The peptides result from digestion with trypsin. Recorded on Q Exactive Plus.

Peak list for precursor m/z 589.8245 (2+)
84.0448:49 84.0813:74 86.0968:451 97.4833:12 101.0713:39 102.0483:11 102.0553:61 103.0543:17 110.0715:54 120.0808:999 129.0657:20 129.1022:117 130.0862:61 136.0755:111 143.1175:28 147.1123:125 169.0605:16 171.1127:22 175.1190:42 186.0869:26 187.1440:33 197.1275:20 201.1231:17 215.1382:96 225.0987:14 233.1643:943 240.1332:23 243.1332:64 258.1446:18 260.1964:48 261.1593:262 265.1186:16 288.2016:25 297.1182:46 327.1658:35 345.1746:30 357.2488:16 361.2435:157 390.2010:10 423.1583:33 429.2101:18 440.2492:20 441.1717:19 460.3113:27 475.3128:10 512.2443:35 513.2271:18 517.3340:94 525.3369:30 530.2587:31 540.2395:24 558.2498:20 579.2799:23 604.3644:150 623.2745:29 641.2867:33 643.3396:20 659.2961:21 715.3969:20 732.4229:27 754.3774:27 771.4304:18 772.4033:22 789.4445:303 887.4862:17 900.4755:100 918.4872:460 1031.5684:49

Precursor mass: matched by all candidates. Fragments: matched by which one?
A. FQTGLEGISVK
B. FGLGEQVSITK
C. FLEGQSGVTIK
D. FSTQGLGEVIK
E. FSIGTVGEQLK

C. b and y ion matches: 2 for A, 3 for B, 12 for C, 3 for D and 3 for E.

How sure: confident
Peak assignments: immonium E-H2O (84.0448); immonium K-NH3 (84.0813); immonium L/I (86.0968); immonium Q (101.0713); immonium E (102.0553); immonium F (120.0808); y1-H2O (129.1022); y1-NH3 (130.0862); y1 (147.1123); int GQ (186.0869); int TI-CO (187.1440); int TI-H2O (197.1275); int VT (201.1231); int TI (215.1382); a2 (233.1643); int GVT-H2O (240.1332); int LE (243.1332); int GVT (258.1446); y2 (260.1964); b2 (261.1593); int SGVT (345.1746); y3 (361.2435); b3 (390.2010); b4-H2O (429.2101); y4 (460.3113); y5 (517.3340); b5-NH3 (558.2498); y6 (604.3644); y7-NH3 (715.3969); y7 (732.4229); y8-H2O (771.4304); y8 (789.4445); y9-H2O (900.4755); y9 (918.4872); y10 (1031.5684)